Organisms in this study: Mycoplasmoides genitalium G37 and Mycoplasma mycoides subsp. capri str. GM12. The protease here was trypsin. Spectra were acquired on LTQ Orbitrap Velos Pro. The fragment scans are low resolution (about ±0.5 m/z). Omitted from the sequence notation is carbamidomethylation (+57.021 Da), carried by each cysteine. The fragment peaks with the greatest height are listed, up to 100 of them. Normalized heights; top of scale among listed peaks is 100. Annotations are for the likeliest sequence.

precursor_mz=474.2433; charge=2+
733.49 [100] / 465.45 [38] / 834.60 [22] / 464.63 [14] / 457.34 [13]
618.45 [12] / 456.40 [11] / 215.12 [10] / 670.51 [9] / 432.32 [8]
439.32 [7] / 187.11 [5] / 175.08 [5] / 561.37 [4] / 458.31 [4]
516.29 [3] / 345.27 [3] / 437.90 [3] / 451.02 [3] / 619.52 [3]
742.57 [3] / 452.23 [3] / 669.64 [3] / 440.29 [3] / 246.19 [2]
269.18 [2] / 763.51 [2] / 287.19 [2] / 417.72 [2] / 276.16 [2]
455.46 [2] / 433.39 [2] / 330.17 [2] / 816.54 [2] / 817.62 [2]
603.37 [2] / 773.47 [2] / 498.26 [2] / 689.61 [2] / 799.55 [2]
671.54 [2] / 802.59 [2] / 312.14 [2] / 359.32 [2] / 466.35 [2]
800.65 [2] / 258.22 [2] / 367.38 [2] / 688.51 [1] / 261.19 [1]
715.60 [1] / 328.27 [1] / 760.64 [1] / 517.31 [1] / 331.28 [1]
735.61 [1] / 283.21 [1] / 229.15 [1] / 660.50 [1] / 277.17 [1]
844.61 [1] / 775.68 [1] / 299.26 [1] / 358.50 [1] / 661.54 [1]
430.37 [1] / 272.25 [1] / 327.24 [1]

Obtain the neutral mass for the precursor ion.
946.472 Da, calculated as (m/z − 1.00728) × 2.

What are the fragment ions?
175.08 is y1; 345.27 is y3; 432.32 is y4; 561.37 is y5; 618.45 is y6; 733.49 is y7; 834.60 is y8; 417.72 is y8++; 215.12 is b2; 330.17 is b3; 516.29 is b5; 603.37 is b6; 773.47 is b8; 816.54 is y8-H2O; 498.26 is b5-H2O; 187.11 is a2; 465.45 is p-H2O++; 433.39 is y4 iso1; 517.31 is b5 iso1; 619.52 is y6 iso1

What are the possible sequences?
ITDGESGIR (0.99)

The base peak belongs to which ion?
The peak at m/z 733.49 comes from y7, that is, the last 7 residues (DGESGIR), charge 1+.